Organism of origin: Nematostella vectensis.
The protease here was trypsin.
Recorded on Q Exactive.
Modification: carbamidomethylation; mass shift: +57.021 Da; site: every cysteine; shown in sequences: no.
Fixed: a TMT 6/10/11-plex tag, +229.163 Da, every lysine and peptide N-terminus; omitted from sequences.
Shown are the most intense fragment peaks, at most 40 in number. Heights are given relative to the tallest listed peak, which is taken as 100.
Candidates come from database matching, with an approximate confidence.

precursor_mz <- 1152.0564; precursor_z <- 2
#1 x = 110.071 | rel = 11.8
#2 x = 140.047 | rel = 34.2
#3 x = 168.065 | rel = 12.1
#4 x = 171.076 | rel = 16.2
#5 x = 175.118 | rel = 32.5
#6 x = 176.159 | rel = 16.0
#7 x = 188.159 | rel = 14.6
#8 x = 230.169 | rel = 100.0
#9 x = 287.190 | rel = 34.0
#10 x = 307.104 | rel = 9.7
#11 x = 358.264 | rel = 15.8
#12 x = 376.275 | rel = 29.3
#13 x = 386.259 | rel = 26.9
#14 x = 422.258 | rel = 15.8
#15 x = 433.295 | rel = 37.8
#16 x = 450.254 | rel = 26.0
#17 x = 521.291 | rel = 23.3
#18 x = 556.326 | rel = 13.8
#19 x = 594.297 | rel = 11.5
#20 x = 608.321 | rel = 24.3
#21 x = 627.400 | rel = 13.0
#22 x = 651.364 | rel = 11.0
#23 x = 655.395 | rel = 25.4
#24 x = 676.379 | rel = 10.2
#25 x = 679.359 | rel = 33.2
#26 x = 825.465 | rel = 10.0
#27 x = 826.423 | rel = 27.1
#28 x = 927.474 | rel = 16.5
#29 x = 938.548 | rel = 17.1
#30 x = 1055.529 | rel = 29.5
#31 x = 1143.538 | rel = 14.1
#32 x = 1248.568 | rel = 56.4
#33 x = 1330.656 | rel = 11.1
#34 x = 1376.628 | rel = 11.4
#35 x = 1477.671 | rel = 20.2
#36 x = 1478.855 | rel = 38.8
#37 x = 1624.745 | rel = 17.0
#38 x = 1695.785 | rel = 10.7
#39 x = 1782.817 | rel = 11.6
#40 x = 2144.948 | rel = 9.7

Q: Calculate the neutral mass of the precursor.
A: Taking the proton mass 1.00728 off the m/z and then multiplying by 2 gives 2302.098 Da.

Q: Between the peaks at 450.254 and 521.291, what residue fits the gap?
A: Spacing 71.037 -> alanine (A), residue mass 71.037.

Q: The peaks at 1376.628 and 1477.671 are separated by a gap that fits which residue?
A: The spacing of 101.043 matches threonine (T), whose residue mass is 101.048.

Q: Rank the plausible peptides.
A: GYASAFTQPANWGENFGTR
ID confidence: almost certain
Lower-ranked matches: none close

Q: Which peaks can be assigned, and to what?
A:
y1 175.12
cleaved tag 230.17
b1 287.19
a2 422.26
b2 450.25
b3 521.29
y5 594.30
b4 608.32
a5 651.36
b5 679.36
b6 826.42
b7 927.47
b8 1055.53
p-NH3^2 1143.54
y11 1248.57
y12 1376.63
y13 1477.67
y14 1624.75
y15 1695.79
y16 1782.82